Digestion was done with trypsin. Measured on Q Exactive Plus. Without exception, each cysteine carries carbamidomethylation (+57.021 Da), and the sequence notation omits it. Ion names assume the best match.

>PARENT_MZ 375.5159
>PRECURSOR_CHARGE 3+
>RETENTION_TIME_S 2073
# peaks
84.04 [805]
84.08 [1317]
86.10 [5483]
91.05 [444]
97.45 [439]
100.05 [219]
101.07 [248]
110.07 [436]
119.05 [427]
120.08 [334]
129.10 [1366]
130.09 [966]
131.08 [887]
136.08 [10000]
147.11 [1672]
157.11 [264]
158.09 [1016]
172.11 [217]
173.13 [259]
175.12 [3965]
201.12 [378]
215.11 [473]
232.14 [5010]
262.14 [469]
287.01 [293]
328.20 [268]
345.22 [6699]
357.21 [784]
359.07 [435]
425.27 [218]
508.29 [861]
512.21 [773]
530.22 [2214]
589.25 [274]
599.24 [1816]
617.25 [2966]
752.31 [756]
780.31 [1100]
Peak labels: y1 175.12; y2 232.14; y3 345.22; y4 508.29; b4 530.22; b5 617.25; b6 780.31; y1-18 157.11; y1-17 158.09; y2-17 215.11; y3-17 328.20; b4-18 512.21; b5-18 599.24; a5 589.25; a6 752.31; Imm-E-18 84.04; Imm-L/I 86.10; Imm-Y 136.08
Sequence: EREDSYLGR, probability 0.99
Modifications: none
Share of listed intensity explained: 79%
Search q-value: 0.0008
Measured neutral mass: 1123.526 Da
Specificity: one end was not made by the enzyme